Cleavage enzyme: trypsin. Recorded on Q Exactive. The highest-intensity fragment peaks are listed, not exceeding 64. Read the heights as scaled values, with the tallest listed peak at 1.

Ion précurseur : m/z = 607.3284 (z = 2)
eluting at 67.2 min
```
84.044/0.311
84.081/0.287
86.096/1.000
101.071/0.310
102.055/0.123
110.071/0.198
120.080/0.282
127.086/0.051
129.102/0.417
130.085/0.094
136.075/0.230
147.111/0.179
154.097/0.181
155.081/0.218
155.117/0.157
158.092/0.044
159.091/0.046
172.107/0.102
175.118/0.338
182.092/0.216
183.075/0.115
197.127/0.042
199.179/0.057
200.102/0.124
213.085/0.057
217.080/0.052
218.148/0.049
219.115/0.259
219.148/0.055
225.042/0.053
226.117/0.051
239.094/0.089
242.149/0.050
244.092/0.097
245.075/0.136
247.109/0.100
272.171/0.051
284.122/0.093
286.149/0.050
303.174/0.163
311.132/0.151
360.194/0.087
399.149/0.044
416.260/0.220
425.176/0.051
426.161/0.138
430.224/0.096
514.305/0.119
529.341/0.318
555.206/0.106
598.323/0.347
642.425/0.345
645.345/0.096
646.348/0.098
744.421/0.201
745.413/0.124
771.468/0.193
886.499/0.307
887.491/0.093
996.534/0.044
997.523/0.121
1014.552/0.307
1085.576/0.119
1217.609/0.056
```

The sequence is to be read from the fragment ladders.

The precursor, m/z 607.3284 with charge state 2+, has neutral mass 1212.642 Da.

y ladder, read from the C-terminal end, beginning with water plus a proton (19.018):
y1 175.118: +156.100 = R
y2 303.174: +128.056 = Q
y3 416.260: +113.086 = L/I
y4 529.341: +113.081 = L/I
y5 642.425: +113.084 = L/I
y6 771.468: +129.043 = E
y7 886.499: +115.031 = D
y8 1014.552: +128.053 = Q
y9 1085.576: +71.024 = A
Gap from the last y ion to MH+: 128.07 = Q

matched_peptide = QAQDELLLQR; calculated_mass = 1212.646 Da. The masses do not tell L from I, so that choice is not read from the ladders.

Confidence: 99%
Fragment assignments:
ion	m/z
y1	175.118
y2	303.174
y3	416.260
y4	529.341
y5	642.425
y6	771.468
y7	886.499
y8	1014.552
y9	1085.576
b2	200.102
y1-NH3	158.092
y2-NH3	286.149
y8-H2O	996.534
y8-NH3	997.523
b2-H2O	182.092
b2-NH3	183.075
b3-NH3	311.132
b4-H2O	425.176
b4-NH3	426.161
b5-NH3	555.206
a1	101.071
a2	172.107
prec-H2O++	598.323
internal DE-CO	217.080
internal LQ	242.149
internal QD	244.092
internal DE	245.075
immonium E-H2O	84.044
immonium L/I	86.096
immonium E	102.055